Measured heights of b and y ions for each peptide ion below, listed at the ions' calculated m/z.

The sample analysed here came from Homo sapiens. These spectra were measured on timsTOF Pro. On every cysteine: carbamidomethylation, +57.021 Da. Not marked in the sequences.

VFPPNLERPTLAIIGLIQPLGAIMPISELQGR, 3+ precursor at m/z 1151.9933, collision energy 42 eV
(689.358, 622) <y6>
(741.411, 999) <y14++>
(861.982, 887) <y16++>
(866.511, 958) <b16++>
(899.495, 632) <y8>
(923.053, 775) <b17++>
(987.083, 642) <b18++>
(1003.577, 989) <y19++>
(1143.619, 877) <y10>
(1278.243, 948) <b24++>
(1384.762, 581) <y13>
(1481.814, 734) <y14>

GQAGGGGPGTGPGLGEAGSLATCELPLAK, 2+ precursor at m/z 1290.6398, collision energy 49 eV
(740.332, 596) <b10>
(797.354, 565) <b11>
(1002.529, 303) <y9>
(1064.512, 515) <b14>
(1115.613, 999) <y10>

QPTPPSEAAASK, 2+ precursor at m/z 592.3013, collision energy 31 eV
(327.166, 639) <b3>
(376.219, 770) <y4>
(447.256, 467) <y5>
(576.299, 819) <y6>
(608.304, 74) <b6>
(663.331, 991) <y7>
(737.346, 524) <b7>
(760.384, 999) <y8>
(808.384, 573) <b8>
(857.436, 614) <y9>
(958.484, 778) <y10>
(1037.490, 352) <b11>

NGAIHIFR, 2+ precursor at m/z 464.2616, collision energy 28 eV
(243.109, 320) <b3>
(322.187, 462) <y2>
(435.271, 658) <y3>
(493.252, 405) <b5>
(572.330, 889) <y4>
(606.336, 587) <b6>
(685.414, 999) <y5>
(756.452, 334) <y6>
(813.473, 291) <y7>

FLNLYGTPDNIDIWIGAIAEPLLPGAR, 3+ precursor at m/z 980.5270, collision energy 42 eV
(375.203, 999) <b3>
(400.230, 470) <y4>
(513.314, 503) <y5>
(651.350, 718) <b5>
(723.451, 581) <y7>
(809.419, 261) <b7>
(852.494, 581) <y8>
(923.531, 411) <y9>
(1036.615, 359) <y10>
(1107.652, 575) <y11>
(1135.542, 470) <b10>
(1164.674, 588) <y12>
(1248.626, 536) <b11>
(1476.737, 438) <b13>

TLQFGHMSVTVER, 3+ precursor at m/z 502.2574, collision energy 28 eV
(304.162, 525) <y2>
(403.230, 342) <y3>
(479.742, 737) <y8++>
(504.278, 400) <y4>
(508.253, 742) <y9++>
(581.787, 771) <y10++>
(603.346, 537) <y5>
(645.817, 999) <y11++>
(684.346, 154) <b6>
(690.378, 365) <y6>
(821.419, 525) <y7>
(958.477, 245) <y8>
(1015.499, 257) <y9>
(1162.567, 251) <y10>

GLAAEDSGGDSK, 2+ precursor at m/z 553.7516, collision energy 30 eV
(550.247, 999) <y6>
(665.274, 691) <y7>
(794.316, 803) <y8>
(865.353, 514) <y9>
(873.358, 467) <b10>
(936.391, 439) <y10>

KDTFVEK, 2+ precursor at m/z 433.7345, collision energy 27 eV
(244.129, 859) <b2>
(345.177, 384) <b3>
(375.224, 500) <y3>
(492.245, 999) <b4>
(522.292, 664) <y4>
(591.314, 585) <b5>
(623.340, 390) <y5>
(720.356, 463) <b6>
(738.367, 731) <y6>

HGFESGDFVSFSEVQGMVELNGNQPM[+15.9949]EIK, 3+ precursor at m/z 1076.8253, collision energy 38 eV
(580.292, 736) <y10++>
(633.328, 593) <y5>
(761.386, 901) <y6>
(763.333, 563) <b14++>
(827.363, 999) <b15++>
(855.873, 992) <b16++>
(875.429, 623) <y7>
(921.394, 541) <b17++>
(932.451, 308) <y8>
(976.416, 631) <b9>
(1035.449, 496) <b19++>
(1046.494, 608) <y9>
(1127.030, 68) <y20++>
(1234.545, 646) <b23++>
(1288.620, 83) <y11>
(1298.574, 586) <b24++>
(1387.689, 376) <y12>
(1485.139, 646) <b27++>
(1575.750, 526) <y14>
(1653.718, 75) <b15>